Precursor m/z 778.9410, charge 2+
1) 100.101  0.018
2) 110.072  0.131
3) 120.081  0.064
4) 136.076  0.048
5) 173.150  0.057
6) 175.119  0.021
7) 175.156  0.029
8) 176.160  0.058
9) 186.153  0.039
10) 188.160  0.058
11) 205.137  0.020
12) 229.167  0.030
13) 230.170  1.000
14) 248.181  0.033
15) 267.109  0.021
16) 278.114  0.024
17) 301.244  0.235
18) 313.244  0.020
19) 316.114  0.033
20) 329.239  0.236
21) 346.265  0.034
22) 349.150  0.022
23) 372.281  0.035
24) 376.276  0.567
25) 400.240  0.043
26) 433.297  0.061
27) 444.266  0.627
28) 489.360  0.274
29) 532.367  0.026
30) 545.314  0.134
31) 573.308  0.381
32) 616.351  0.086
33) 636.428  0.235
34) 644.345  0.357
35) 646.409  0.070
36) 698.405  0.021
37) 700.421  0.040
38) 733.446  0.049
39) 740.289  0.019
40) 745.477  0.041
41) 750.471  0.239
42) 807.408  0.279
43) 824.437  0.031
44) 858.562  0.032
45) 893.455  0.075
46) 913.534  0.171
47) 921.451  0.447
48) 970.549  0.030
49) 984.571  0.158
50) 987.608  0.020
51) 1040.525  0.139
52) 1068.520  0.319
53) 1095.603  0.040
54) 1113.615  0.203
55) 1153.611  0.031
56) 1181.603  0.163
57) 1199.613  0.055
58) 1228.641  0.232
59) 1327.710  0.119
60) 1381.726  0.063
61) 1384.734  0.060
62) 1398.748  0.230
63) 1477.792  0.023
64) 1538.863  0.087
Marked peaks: y1 (376.276); y2 (489.360); y3 (636.428); y4 (750.471); y5 (913.534); y6 (984.571); y7 (1113.615); y8 (1228.641); b1 (329.239); b2 (444.266); b3 (573.308); b4 (644.345); b5 (807.408); b6 (921.451); b7 (1068.520); b8 (1181.603); y4-NH3 (733.446); y7-H2O (1095.603); a1 (301.244); a3 (545.314); a4 (616.351); a6 (893.455); a7 (1040.525); a8 (1153.611); internal-YN (278.114); internal-DEA (316.114); internal-AYN (349.150); F immonium (120.081); Y immonium (136.076); intact tag (230.170)
Match: (+229.16)-VDEAYNFLK(+229.16) 0.99
Theoretical neutral mass: 1555.8652 Da
Error: +1.4 ppm
Matched intensity: 80%
Protein's organism: Staphylococcus aureus
Residues whose order the peaks leave open: none

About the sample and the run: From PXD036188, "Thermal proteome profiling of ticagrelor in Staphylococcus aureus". The material is from Staphylococcus aureus. Sample conditions: tmt mix: ticagrelor doses and temperatures (2D thermal proteome profiling). The digestion used trypsin. What were the spectra measured on? Q Exactive.